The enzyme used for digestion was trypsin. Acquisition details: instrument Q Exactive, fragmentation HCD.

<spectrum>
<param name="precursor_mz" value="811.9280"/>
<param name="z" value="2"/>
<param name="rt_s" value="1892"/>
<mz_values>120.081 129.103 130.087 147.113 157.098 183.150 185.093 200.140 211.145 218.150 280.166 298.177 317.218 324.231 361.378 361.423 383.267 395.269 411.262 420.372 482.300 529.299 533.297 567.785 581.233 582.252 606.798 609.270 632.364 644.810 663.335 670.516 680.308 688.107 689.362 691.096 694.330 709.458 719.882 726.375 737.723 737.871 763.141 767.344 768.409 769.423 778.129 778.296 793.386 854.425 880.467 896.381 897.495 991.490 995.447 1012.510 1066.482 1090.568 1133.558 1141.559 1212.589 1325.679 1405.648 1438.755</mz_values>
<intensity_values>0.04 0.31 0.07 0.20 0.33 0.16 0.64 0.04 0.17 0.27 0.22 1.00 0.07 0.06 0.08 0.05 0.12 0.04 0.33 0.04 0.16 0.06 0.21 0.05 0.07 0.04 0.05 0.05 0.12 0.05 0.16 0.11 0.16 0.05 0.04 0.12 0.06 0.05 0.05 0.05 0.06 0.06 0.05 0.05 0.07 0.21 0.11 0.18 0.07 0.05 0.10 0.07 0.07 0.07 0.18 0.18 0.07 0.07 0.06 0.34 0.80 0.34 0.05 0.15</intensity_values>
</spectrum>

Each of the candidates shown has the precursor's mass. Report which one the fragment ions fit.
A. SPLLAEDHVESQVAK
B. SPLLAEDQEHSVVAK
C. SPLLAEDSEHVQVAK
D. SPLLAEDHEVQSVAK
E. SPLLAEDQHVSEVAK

The answer is E.

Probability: 0.99
Annotated peaks: y1 = 147.113 | y2 = 218.150 | y3 = 317.218 | y5 = 533.297 | y6 = 632.364 | y7 = 769.423 | y8 = 897.495 | y9 = 1012.510 | y10 = 1141.559 | y11 = 1212.589 | y11++ = 606.798 | y12 = 1325.679 | y12++ = 663.335 | y13 = 1438.755 | y13++ = 719.882 | y14++ = 768.409 | b2 = 185.093 | b3 = 298.177 | b4 = 411.262 | b5 = 482.300 | b7 = 726.375 | b8 = 854.425 | b9 = 991.490 | b10 = 1090.568 | y1-H2O = 129.103 | y1-NH3 = 130.087 | y2-H2O = 200.140 | y8-NH3 = 880.467 | b3-H2O = 280.166 | b12-H2O++ = 644.810 | a2 = 157.098 | a4 = 383.267 | int PL-CO = 183.150 | int PL = 211.145 | int PLL = 324.231 | int PLLA = 395.269